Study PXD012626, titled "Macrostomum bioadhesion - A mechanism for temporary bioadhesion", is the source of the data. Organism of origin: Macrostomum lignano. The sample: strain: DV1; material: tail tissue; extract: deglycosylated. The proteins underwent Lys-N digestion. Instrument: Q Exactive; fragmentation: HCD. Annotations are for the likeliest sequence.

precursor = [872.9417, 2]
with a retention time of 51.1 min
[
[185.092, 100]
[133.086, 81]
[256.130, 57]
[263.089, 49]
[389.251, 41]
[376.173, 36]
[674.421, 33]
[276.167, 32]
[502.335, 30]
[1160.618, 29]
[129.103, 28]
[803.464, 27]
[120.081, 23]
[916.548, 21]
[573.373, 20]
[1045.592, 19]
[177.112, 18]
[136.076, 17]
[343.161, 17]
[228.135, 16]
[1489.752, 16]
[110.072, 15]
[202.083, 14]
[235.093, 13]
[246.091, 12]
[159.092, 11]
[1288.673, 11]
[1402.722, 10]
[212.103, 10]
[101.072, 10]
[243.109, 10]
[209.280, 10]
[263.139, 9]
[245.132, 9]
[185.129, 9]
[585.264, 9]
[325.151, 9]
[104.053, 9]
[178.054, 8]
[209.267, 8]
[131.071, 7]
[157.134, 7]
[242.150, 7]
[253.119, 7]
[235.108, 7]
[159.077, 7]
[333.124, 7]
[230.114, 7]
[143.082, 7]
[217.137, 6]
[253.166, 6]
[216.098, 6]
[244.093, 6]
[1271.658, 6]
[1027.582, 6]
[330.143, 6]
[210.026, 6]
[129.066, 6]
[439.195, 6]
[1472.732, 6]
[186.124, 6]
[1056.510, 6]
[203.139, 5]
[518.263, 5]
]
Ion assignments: 276.167 [y2 +RT] | 389.251 [y3 +L] | 502.335 [y4 +I] | 573.373 [y5 +A] | 674.421 [y6 +T] | 803.464 [y7 +E] | 916.548 [y8 +L] | 1045.592 [y9 +E] | 1160.618 [y10 +D] | 1288.673 [y11 +Q] | 1402.722 [y12 +N] | 1489.752 [y13 +S] | 185.092 [b2 +(ac)-AA] | 256.130 [b3 +A] | 343.161 [b4 +S] | 585.264 [b6 +NQ] | 1027.582 [y9-H2O] | 1271.658 [y11-NH3] | 1472.732 [y13-NH3] | 325.151 [b4-H2O] | 439.195 [b5-H2O] | 228.135 [a3] | 143.082 [int. AA] | 157.134 [int. AI-CO] | 159.077 [int. AS] | 185.129 [int. AI] | 202.083 [int. SN] | 212.103 [int. AAS-H2O] | 216.098 [int. QD-CO] | 230.114 [int. AAS] | 243.109 [int. NQ] | 244.093 [int. QD] | 330.143 [int. SNQ] | 101.072 [immonium Q]
Leading candidate: (ac)-AAASNQDELETAILRT (0.99)
Mods: acetylation on the N-terminus | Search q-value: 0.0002 | Neutral mass: 1743.869 Da